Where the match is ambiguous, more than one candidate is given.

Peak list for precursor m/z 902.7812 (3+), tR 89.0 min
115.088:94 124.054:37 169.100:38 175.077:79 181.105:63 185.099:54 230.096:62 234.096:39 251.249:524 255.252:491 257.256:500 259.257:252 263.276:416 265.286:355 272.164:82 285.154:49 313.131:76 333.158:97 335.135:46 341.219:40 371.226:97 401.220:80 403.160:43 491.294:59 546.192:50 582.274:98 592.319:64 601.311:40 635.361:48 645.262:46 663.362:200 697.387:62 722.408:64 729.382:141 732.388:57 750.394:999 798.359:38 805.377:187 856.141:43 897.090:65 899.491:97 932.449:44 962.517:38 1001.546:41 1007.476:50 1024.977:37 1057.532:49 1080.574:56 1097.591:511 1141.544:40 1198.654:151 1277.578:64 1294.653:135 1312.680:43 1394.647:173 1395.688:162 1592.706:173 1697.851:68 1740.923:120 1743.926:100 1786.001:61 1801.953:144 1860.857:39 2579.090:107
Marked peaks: 729.382 y6 | 899.491 y8 +AV | 1097.591 y10 +PT | 1312.680 y12 +NT | 592.319 b3 +[TMTpro]-ADT | 663.362 b4 +A | 750.394 b5 +S | 1007.476 b7 +PC[Carbamidomethyl] | 1394.647 b11 | 1080.574 y10-NH3 | 732.388 b5-H2O | 1277.578 b10-H2O | 1592.706 b13-NH3 | 1860.857 b16-H2O | 371.226 int(AVSL) | 546.192 int(PC[Carbamidomethyl]SSN) | 645.262 int(PC[Carbamidomethyl]SSNV)
Call: [TMTpro]-ADTASPC[Carbamidomethyl]SSNVNTPTAVSLQEPR, probability 90%
PTMs: a TMTpro tag on the N-terminus and carbamidomethylation on C7
Precursor mass error: -1.2 ppm
Matched intensity: 34%
Cleavages seen: 8 of 22
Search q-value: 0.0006
Organism: Cricetulus griseus
Measured neutral mass: 2705.322 Da

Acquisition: Organism(s): Cricetulus griseus. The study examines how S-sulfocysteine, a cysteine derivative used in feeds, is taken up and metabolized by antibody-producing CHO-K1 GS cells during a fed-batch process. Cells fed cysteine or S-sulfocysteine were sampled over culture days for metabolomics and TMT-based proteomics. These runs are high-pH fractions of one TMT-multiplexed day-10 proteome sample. Experimental condition: run type: fraction series; strain: CHO-K1 GS; material: cells; extract: tryptic peptides, high pH reversed-phase fraction; fraction: fraction 2. Digestion enzyme: trypsin. MS used: timsTOF Pro.